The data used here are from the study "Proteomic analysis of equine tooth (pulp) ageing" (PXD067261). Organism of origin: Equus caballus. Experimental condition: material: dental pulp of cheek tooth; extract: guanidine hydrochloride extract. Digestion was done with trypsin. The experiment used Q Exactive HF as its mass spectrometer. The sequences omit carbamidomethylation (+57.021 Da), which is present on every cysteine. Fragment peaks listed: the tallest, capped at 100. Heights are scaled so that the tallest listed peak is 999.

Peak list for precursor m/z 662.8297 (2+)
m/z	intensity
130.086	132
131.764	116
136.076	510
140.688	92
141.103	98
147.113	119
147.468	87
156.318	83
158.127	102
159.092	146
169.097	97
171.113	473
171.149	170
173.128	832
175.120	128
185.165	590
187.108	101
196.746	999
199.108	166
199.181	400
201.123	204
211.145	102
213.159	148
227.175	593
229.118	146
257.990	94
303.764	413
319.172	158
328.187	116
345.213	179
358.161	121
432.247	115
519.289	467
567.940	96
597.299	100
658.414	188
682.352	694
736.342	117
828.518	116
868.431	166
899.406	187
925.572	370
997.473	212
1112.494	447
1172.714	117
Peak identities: 682.352 y6+; 185.165 a2+; 136.076 imm Y; 519.289 y5+; 1112.494 y9+; 997.473 y8+; 868.431 y7+; 319.172 y3+; 213.159 b2+; 159.092 imm W; 175.120 y1+; 358.161 int(LDE); 328.187 b3+
Call: VLDEWYSLSGR 0.99
Modifications: none
Molecular formula: C60H89N15O19
Mass error: -0.8 ppm
Matched intensity: 35%
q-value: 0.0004
Organism: Equus caballus
Stretches of unproven order: V1-L2, S7-L8, S9-G10